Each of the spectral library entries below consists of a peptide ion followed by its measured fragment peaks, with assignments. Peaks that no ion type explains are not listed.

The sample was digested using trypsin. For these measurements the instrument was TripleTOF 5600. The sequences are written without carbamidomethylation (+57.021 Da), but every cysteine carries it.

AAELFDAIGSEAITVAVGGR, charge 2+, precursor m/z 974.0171
232.1403 5 y2
272.1294 9 b3
289.1647 38 y3
388.2289 26 y4
459.2694 67 y5
532.2856 11 b5
629.2941 5 b6-H2O
647.2978 11 b6
659.3769 36 y7
700.3350 5 b7-H2O
718.3380 27 b7
772.4571 7 y8
803.4271 14 a8
831.4301 49 b8
870.4269 10 b9-H2O
888.4428 22 b9
965.0071 22 p-H2O++
1059.5764 45 y11
1104.5354 9 b11
1116.6111 100 y12
1175.5743 15 b12
1288.6384 25 b13
1300.7128 28 y14
1389.7008 7 b14
1415.7251 13 y15
1470.7509 29 b15-H2O
1488.7805 25 b15
1531.7953 4 a16
1541.7706 4 b16-H2O
1559.8037 16 b16
Confidence: secure, 99%

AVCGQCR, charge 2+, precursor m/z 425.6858
101.0695 4 Q immonium
143.1177 25 a2
158.0897 4 y1-NH3
171.1124 16 b2
318.1284 4 y2-NH3
331.1479 5 b3
335.1499 8 y2
340.6379 18 y5++
446.1804 6 y3-NH3
463.2102 13 y3
520.2202 19 y4
663.2301 12 y5-NH3
680.2594 100 y5
Confidence: probable, 95%

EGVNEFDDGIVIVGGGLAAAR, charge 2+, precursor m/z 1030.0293
175.1162 6 y1
244.0920 10 internal-NE
268.1242 10 b3-H2O
317.1974 10 y3
382.1662 6 b4-H2O
511.2243 32 b5-H2O
512.2034 13 b5-NH3
615.3620 22 y7
659.2801 6 b6-NH3
672.3693 100 y8
676.2880 6 b6
771.4371 64 y9
773.3030 14 b7-H2O
791.3087 10 b7
906.3535 26 b8
945.3593 32 b9-H2O
963.3790 19 b9
983.6168 65 y11
1021.0319 14 p-H2O++
1058.4381 25 b10-H2O
1076.4448 42 b10
1096.7008 16 y12
1153.7059 29 y13
1175.5249 21 b11
1268.7443 24 y14
1270.6156 13 b12-H2O
1288.6056 41 b12
1369.6460 10 b13-H2O
1383.7688 51 y15
1530.8292 27 y16
Confidence: secure, 99%